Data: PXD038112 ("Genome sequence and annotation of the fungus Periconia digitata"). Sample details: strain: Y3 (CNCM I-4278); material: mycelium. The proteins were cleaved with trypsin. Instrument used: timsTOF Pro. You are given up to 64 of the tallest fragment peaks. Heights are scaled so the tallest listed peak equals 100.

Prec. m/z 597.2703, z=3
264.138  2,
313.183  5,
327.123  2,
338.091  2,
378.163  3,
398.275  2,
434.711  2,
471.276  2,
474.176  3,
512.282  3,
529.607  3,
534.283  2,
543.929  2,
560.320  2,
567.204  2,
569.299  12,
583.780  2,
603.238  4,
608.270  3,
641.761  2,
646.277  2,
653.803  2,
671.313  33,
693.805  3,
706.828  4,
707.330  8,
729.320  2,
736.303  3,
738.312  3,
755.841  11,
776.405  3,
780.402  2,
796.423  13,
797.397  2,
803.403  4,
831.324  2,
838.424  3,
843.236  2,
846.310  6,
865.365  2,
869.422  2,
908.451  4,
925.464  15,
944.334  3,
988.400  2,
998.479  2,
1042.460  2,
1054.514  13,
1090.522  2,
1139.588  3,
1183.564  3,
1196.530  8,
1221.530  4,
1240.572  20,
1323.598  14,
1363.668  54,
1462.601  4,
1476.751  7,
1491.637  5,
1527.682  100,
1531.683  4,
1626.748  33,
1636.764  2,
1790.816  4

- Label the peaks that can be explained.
  1527.682 [y14], 671.313 [y12²⁺], 1626.748 [y15], 1240.572 [y11], 925.464 [y8], 1323.598 [y12-H2O], 1054.514 [y9], 796.423 [y7], 569.299 [y5], 755.841 [y14-NH3²⁺], 1221.530 [b11], 706.828 [y13²⁺], 908.451 [y8-NH3], 736.303 [b7], 512.282 [y4], 378.163 [b3], 1183.564 [y10], 865.365 [b8]

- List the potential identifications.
  - YVDATGEEENLGEHVK: almost certain, 99%

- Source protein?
  Galactose oxidase (PDIGIT_LOCUS13234, A0A9W4UPS5), residues 468 to 483.

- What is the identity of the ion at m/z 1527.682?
  Peak m/z 1527.682 -> y14: the last 14 residues (DATGEEENLGEHVK), charge 1+.